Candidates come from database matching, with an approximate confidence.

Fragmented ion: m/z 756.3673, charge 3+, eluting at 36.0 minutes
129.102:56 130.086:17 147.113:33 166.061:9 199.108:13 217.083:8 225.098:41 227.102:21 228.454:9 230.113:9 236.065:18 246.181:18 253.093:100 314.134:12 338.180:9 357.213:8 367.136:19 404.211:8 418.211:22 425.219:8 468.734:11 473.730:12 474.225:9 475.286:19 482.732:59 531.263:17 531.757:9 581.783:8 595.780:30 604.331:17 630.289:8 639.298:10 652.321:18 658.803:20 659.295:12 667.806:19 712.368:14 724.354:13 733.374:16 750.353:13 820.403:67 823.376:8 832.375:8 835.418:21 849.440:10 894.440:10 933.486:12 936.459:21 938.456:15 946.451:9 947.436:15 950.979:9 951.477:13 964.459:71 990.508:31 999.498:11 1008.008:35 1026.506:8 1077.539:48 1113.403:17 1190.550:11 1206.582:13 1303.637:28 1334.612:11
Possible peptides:
- DHNIRAQEPESGLSEETQVK: almost certain
Modified residues: none; Formula: C93H151N29O37; Error: -1.1 ppm; Backbone bonds with an ion: 16 of 19; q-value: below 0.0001; Protein match: DNA-dependent protein kinase catalytic subunit (PRKDC, P78527); Protein's organism: Homo sapiens; Observed mass: 2266.080 Da; Residues whose order the peaks leave open: D1-H2, R5-Q7
Annotation: 147.11 is y1, 246.18 is y2, 475.29 is y4, 604.33 is y5, 733.37 is y6, 820.40 is y7, 933.49 is y8, 990.51 is y9, 1077.54 is y10, 1206.58 is y11, 1303.64 is y12, 652.32 is y12++, 894.44 is y16++, 950.98 is y17++, 1008.01 is y18++, 253.09 is b2, 367.14 is b3, 835.42 is b7, 418.21 is b7++, 964.46 is b8, 482.73 is b8++, 531.26 is b9++, 1190.55 is b10, 595.78 is b10++, 639.30 is b11++, 1334.61 is b12, 667.81 is b12++, 724.35 is b13++, 947.44 is b17++, 129.10 is y1-H2O, 130.09 is y1-NH3, 357.21 is y3-NH3, 999.50 is y18-NH3++, 946.45 is b8-H2O, 473.73 is b8-H2O++, 630.29 is b11-H2O++, 658.80 is b12-H2O++, 659.30 is b12-NH3++, 823.38 is b15-H2O++, 225.10 is a2, 936.46 is a8, 199.11 is EP-CO internal, 217.08 is ES internal, 227.10 is EP internal, 230.11 is TQ internal, 314.13 is PES internal, 951.48 is y17++ 13C

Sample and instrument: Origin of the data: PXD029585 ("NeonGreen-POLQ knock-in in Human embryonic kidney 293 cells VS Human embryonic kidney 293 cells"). The sample analysed here came from Homo sapiens. Proteins were digested with trypsin. Data were collected with HCD fragmentation on Orbitrap Exploris 480.